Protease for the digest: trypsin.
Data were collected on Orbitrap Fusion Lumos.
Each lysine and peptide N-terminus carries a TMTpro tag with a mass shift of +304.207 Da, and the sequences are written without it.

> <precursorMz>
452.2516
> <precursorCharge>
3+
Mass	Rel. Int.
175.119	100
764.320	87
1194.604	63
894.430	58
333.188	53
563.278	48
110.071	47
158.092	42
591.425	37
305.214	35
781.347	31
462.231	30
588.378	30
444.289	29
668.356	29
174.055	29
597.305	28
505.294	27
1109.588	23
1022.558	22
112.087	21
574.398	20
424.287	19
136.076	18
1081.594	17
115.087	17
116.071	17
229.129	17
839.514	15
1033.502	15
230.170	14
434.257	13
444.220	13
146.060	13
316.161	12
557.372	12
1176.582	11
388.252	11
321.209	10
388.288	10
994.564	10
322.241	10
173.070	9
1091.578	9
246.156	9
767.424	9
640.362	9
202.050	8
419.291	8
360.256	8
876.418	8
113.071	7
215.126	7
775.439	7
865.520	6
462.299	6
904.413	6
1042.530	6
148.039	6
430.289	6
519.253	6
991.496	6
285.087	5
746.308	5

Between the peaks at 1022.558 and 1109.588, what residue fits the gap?
For a gap of 87.030, the match is serine (S), with residue mass 87.032.

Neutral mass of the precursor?
M = (m/z − 1.00728) × 3 = 1353.733 Da.

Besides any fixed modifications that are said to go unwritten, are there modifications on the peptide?
Yes, the following: dioxidation on W3.

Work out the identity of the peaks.
175.119: y1 +R; 246.156: y2 +A; 333.188: y3 +S; 462.231: y4 +E; 563.278: y5 +T; 781.347: y6 +W[Dioxidation]; 894.430: y7 +L; 574.398: b2 +RL; 1022.558: b5 +W[Dioxidation]TE; 1109.588: b6 +S; 158.092: y1-NH3; 229.129: y2-NH3; 316.161: y3-NH3; 444.220: y4-H2O; 764.320: y6-NH3; 876.418: y7-H2O; 557.372: b2-NH3; 775.439: b3-NH3; 1091.578: b6-H2O; 994.564: a5; 1081.594: a6; 112.087: imm(R-NH3); 305.214: tag ion

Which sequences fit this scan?
RLW[Dioxidation]TESAR
Conf.: strong
Other contenders: none in contention

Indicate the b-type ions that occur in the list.
b2, b5 and b6.

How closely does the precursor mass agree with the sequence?
By calculation the m/z is 452.2515, which means an error of +0.3 ppm.

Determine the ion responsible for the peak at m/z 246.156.
What appears at m/z 246.156 is y2, namely the last 2 residues (AR), charge 1+.

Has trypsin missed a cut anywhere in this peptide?
Missed after R1; count 1.